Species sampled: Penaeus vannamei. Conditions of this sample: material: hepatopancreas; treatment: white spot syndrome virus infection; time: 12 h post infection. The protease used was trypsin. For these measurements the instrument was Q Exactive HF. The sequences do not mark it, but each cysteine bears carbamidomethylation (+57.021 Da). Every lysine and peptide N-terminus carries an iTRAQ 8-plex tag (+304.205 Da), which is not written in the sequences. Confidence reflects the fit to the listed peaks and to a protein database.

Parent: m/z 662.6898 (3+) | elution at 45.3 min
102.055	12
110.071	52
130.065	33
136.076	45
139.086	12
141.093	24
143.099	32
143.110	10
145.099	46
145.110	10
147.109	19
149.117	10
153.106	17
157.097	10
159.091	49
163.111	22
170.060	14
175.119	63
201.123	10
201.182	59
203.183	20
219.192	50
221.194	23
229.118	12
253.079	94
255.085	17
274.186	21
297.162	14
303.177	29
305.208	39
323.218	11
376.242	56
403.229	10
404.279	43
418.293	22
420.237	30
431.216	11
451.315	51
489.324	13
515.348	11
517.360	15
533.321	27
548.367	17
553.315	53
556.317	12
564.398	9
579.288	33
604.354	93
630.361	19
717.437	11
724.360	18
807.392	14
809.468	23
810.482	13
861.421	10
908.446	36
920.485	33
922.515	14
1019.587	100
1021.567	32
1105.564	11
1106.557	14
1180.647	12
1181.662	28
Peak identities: 175.12 = y1 +R; 724.36 = y6; 861.42 = y7 +H; 431.22 = y7 2+; 420.24 = b1 +D; 533.32 = b2 +L; 102.06 = E immonium; 110.07 = H immonium
Possible peptides:
1) DLPPGVLEHFETATR: 0.50
Observed mass: 1985.048 Da